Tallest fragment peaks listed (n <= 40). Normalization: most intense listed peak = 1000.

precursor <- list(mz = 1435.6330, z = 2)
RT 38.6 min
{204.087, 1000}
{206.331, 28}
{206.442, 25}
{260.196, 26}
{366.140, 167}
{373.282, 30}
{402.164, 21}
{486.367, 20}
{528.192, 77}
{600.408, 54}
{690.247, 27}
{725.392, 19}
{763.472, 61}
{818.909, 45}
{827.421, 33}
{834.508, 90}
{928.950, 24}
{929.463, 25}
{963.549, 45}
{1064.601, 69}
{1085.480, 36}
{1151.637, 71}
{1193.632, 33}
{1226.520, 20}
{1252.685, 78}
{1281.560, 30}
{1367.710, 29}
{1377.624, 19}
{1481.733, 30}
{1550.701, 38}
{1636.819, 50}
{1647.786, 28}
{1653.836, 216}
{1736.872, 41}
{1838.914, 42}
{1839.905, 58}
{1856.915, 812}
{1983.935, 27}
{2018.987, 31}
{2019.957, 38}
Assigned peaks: [(260.20, "y2"), (373.28, "y3"), (486.37, "y4"), (600.41, "y5"), (763.47, "y6"), (834.51, "y7"), (963.55, "y8"), (1064.60, "y9"), (1151.64, "y10"), (1252.69, "y11"), (1367.71, "y12"), (1481.73, "y13"), (402.16, "b4"), (1281.56, "b12"), (1377.62, "b13-NH3"), (204.09, "oxonium HexNAc"), (366.14, "oxonium HexHexNAc"), (528.19, "oxonium Hex2HexNAc"), (827.42, "Y0(2+)"), (928.95, "Y1(2+)"), (1653.84, "Y0"), (1856.92, "Y1")]
Plausible peptides:
- TAN[Glycan:HexNAc2Hex5]DTSTEAYNLLLK - 0.90
Mods: an N-glycan of composition HexNAc2Hex5 on N3; Mass error: +1.0 ppm; Share of listed intensity explained: 83%; Bonds covered: 12 of 14; Neutral mass: 2869.251 Da; Order not shown by the fragments: T1-A2, L14-K15

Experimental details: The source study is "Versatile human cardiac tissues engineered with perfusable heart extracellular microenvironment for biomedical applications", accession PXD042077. Sample species: Sus scrofa domesticus. Proteins were cut into peptides with trypsin. Fragment spectra were generated by HCD and measured on Q Exactive HF.